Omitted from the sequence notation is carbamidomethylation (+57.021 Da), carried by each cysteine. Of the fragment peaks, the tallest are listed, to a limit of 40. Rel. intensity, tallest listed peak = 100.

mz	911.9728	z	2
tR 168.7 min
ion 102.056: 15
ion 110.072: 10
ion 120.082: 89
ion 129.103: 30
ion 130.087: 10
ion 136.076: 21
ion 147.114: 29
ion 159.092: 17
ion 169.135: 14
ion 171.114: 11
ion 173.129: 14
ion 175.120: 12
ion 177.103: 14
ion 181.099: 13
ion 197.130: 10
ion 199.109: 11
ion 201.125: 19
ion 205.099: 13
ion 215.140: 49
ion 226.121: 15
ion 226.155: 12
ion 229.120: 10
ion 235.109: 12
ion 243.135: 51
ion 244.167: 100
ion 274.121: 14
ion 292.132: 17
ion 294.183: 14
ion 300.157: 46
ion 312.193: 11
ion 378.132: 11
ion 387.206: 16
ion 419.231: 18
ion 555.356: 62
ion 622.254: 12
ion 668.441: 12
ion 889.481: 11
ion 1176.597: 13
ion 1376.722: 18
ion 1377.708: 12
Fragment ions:
m/z 102.056: imm. E
m/z 120.082: imm. F
m/z 129.103: y1-H2O
m/z 130.087: y1-NH3
m/z 147.114: y1
m/z 171.114: int. PT-CO
m/z 173.129: int. SL-CO
m/z 177.103: int. GF-CO
m/z 181.099: int. PT-H2O
m/z 199.109: int. PT
m/z 201.125: int. SL
m/z 205.099: int. GF
m/z 215.140: a2
m/z 226.155: y2-H2O
m/z 229.120: int. LD
m/z 235.109: int. FS
m/z 243.135: b2
m/z 244.167: y2
m/z 274.121: int. GFS-H2O
m/z 292.132: int. GFS
m/z 294.183: int. LPT-H2O
m/z 300.157: b3
m/z 312.193: int. LPT
m/z 378.132: int. DDF
m/z 555.356: y5
m/z 668.441: y6
m/z 1176.597: y10
m/z 1376.722: y12
Proposed sequence: LEGFSLDDFMLPTIPK (confidence 0.99)
Modifications: none
Theoretical neutral mass: 1821.9223 Da
Share of listed intensity explained: 81%
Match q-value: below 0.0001
From protein: GTP-Rho binding exocyst subunit (SEC3, A0A1D8PMI1)
Protein's organism: Candida albicans
Residues the ladder does not order: L1-E2, S5-L6, D7-M10, P12-I14

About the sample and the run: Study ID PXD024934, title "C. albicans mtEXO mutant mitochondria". Source species: Candida albicans. Sample details: material: isolated mitochondria; extract: FASP trypsin digest. The proteins had been digested by trypsin. Acquisition details: instrument LTQ Orbitrap Elite, fragmentation HCD.